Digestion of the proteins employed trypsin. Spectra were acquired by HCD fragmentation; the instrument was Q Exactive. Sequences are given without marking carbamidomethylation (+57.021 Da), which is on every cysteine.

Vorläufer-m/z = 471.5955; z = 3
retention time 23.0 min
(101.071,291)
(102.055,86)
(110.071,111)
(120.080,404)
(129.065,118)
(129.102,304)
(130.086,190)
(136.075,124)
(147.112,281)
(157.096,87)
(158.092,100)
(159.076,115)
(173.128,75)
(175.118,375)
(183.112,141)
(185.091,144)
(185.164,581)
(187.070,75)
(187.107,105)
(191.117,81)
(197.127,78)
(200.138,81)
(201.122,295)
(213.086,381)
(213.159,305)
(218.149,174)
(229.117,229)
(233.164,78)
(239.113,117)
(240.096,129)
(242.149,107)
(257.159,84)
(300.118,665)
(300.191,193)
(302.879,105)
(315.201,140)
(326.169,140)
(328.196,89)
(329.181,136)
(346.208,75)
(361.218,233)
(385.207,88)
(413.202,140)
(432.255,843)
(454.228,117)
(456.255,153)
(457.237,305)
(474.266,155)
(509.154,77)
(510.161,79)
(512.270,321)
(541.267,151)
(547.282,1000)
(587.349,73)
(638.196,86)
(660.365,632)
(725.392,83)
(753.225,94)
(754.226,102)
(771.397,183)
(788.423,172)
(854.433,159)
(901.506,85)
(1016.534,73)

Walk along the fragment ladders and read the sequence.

From precursor m/z 471.5955 and charge 3+, the neutral mass comes to 1411.765 Da.

From a start of water plus a proton (19.018), the y ions read from the C-terminal end:
y1 175.118: +156.100 = R
y3 361.218: +186.100 = tentatively S + V, order unknown
y4 432.255: +71.037 = A
y5 547.282: +115.027 = D
y6 660.365: +113.083 = L/I
y7 788.423: +128.058 = Q
y8 901.506: +113.083 = L/I
y9 1016.534: +115.028 = D
Gap from the last y ion to MH+: 396.24 = residues not identified by this step

From the N-terminus, the b series, with one proton (1.007) as its origin:
b2 213.159: +212.152 = tentatively L/I + V, order unknown
b3 300.191: +87.032 = S
b5 512.270: +212.079 = tentatively D + P, order unknown

Joining the ladders at b 300.191 and y 1016.534: 97.05 = P

That gives {212.152}SPDLQLDA{186.100}R; these steps do not settle the rest. I and L are not distinguished.

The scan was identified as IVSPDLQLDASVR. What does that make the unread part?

212.152: IV, 212.152 by calculation
186.100: SV, 186.100 by calculation
Calculated mass 1411.767 Da; observed 1411.765 Da.

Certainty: almost certain
Fragment annotation: 547.28 = y5, 432.26 = y4, 300.12 = SPD internal, 660.37 = y6, 185.16 = a2, 213.09 = PD internal, 175.12 = y1, 512.27 = b5, 213.16 = b2, 201.12 = DL-CO internal, 101.07 = imm(Q), 361.22 = y3, 229.12 = DL internal, 300.19 = b3, 771.40 = y7-NH3, 788.42 = y7, 185.09 = SP internal, 326.17 = PDL internal, 413.20 = SPDL internal, 454.23 = PDLQ internal, 159.08 = AS internal, 242.15 = LQ internal, 187.11 = VS internal, 158.09 = y1-NH3, 157.10 = SP-CO internal, 901.51 = y8, 257.16 = y2-NH3, 187.07 = DA internal, 1016.53 = y9